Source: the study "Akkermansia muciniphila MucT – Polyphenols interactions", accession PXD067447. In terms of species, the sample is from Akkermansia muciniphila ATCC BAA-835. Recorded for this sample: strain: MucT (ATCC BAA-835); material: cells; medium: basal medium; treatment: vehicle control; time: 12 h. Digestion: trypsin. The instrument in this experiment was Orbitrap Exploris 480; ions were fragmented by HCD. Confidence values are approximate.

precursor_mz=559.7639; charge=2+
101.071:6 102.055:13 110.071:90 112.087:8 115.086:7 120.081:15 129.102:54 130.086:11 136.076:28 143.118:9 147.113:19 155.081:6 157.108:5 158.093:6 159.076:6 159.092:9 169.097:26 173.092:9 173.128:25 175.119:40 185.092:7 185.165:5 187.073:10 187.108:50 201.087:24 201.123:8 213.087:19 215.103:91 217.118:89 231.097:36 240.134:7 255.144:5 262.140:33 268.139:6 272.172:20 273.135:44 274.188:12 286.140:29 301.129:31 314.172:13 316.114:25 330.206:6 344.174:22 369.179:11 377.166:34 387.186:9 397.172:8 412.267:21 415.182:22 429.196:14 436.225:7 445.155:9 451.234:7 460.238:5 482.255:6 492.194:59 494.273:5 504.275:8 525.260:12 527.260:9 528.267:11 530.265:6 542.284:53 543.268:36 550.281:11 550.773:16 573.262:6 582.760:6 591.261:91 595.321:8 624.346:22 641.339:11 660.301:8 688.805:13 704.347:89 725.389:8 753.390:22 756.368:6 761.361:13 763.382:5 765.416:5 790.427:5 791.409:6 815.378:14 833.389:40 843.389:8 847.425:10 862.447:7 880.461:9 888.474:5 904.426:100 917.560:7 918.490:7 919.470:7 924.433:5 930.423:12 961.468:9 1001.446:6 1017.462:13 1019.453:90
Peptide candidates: {"VDAEIVDDDK": "very strong, 99%"}
Formula: C46H75N11O21
Theoretical neutral mass: 1117.5139 Da
Intensity explained: 46%
Bond coverage: 9 of 9
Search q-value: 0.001
Protein match: Chaperone protein DnaK (dnaK, B2UKV6)
Position in protein: 633-642
Measured neutral mass: 1117.513 Da
Fragment ions:
  147.113 y(1)
  262.140 y(2)
  377.166 y(3)
  492.194 y(4)
  591.261 y(5)
  704.347 y(6)
  833.389 y(7)
  904.426 y(8)
  1019.453 y(9)
  215.103 b(2)
  286.140 b(3)
  415.182 b(4)
  528.267 b(5)
  129.102 y(1)-H2O
  130.086 y(1)-NH3
  815.378 y(7)-H2O
  1001.446 y(9)-H2O
  397.172 b(4)-H2O
  187.108 a(2)
  387.186 a(4)
  314.172 AEI internal
  316.114 DAE internal
  429.196 DAEI internal
  445.155 VDDD internal
  102.055 E immonium